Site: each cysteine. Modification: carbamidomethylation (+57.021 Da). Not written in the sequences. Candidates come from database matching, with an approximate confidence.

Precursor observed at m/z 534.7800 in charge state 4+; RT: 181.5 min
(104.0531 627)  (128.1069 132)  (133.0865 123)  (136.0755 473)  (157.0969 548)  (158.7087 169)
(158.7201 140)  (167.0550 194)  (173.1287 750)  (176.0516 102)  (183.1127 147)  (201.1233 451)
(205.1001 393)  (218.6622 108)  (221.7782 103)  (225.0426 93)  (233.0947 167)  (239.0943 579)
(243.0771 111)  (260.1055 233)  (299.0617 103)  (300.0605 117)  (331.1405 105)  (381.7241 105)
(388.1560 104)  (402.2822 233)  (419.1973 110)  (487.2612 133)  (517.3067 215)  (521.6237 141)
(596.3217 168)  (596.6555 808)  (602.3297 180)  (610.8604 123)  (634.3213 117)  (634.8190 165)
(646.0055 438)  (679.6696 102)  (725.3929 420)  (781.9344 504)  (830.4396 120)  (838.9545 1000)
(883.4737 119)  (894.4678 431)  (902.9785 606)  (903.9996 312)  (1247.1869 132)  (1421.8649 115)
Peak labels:
- Imm-M, 104.0531
- Imm-Y, 136.0755
- a(2), 173.1287
- b(2)-H2O, 183.1127
- b(2), 201.1233
- y(13)+++, 521.6237
- y(10)-NH3++, 602.3297
- y(10)++, 610.8604
- y(16)+++, 646.0055
- y(17)+++, 679.6696
- y(12)++, 725.3929
- y(13)++, 781.9344
- y(14)-NH3++, 830.4396
- y(14)++, 838.9545
- y(15)-NH3++, 894.4678
- y(15)++, 902.9785
Candidate: VTMQNLNDRLASYLENVR, probability 0.90
PTMs: none; Elemental formula: C90H150N28O30S; Theoretical neutral mass: 2135.0793 Da; Error: +5.4 ppm; From protein: Keratin, type I cytoskeletal 27 (KRT27, Q7Z3Y8); Residues: 86-103; Neutral mass: 2135.091 Da

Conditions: The analysed material came from Homo sapiens. Proteins were proteolysed with trypsin. MS2 fragmentation method: HCD.